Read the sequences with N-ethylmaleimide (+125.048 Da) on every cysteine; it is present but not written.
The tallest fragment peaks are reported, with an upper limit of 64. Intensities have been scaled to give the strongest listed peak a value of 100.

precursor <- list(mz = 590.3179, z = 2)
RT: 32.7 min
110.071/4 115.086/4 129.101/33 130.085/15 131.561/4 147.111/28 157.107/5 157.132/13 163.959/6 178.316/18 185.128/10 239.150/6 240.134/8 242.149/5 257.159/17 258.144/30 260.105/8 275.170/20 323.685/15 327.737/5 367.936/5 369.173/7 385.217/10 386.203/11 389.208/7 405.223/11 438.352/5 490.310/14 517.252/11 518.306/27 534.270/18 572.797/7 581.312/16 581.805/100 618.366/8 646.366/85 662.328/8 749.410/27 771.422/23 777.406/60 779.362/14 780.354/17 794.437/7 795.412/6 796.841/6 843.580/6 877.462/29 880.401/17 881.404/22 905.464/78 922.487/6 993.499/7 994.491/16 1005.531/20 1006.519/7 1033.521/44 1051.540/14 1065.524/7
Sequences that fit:
#1 RTFLQMQQK 0.99
PTMs: none
Monoisotopic mass: 1178.6230 Da
Precursor error: -1.5 ppm
Explained intensity: 69%
Neutral mass: 1178.621 Da
Stretches of unproven order: R1-T2
Marked peaks: 147.111 [y_1] | 275.170 [y_2] | 534.270 [y_4] | 662.328 [y_5] | 922.487 [y_7] | 405.223 [b_3] | 518.306 [b_4] | 646.366 [b_5] | 323.685 [b_5++] | 777.406 [b_6] | 389.208 [b_6++] | 905.464 [b_7] | 1033.521 [b_8] | 129.101 [y_1-H2O] | 130.085 [y_1-NH3] | 257.159 [y_2-H2O] | 258.144 [y_2-NH3] | 385.217 [y_3-H2O] | 386.203 [y_3-NH3] | 490.310 [a_4] | 749.410 [a_6] | 1005.531 [a_8] | 581.312 [precursor-H2O++] | 581.805 [precursor-NH3++] | 242.149 [internal-LQ] | 260.105 [internal-QM]

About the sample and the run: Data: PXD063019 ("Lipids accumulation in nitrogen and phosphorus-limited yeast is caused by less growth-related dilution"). Species in the dataset: Yarrowia lipolytica and Rhodotorula toruloides. The sample: strain: IFO0880; material: cells; method: label-free data-dependent acquisition, Orbitrap Fusion Lumos. The protease here was trypsin. Method used for fragmentation: HCD.